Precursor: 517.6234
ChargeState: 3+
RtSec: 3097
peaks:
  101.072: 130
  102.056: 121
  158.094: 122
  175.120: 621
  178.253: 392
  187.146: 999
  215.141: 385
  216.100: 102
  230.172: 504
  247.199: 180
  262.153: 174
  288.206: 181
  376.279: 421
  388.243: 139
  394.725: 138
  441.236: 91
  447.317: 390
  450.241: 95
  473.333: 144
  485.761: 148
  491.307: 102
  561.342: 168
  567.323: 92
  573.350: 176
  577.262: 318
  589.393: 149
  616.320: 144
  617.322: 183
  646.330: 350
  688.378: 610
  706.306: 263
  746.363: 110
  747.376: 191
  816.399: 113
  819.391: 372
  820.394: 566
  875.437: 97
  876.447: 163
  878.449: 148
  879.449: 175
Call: [+229.1629]-SAEETSQAAAK[+229.1629] (very high)
Modifications: a TMT 6/10/11-plex tag on the N-terminus and a TMT 6/10/11-plex tag on K11
Molecular formula: C59[13C]8H113N15[15N]2O24
Calculated mass: 1549.8353 Da
Precursor mass error: +8.4 ppm
Explained intensity: 25%
Backbone bonds with an ion: 6 of 10
From protein: Methyl-accepting chemotaxis sensory transducer with Cache sensor (Dhaf_0078, B8FY42)
Residues whose order the peaks leave open: S1-A2, S6-Q7
Fragment matches:
376.279,y1 +K[+229.1629]
447.317,y2 +A
589.393,y4 +AA
388.243,b2 +[+229.1629]-SA
646.330,b4 +EE
747.376,b5 +T
816.399,b6-18
101.072,imm Q
102.056,imm E
230.172,whole tag

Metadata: The sample under study is from Desulfitobacterium hafniense DCB-2. Recorded for this sample: strain: DCB-2; material: cells; extract: OFF-Gel peptide fraction; fraction: 01. Protease: trypsin. Instrument and fragmentation method: Orbitrap Fusion Lumos, HCD.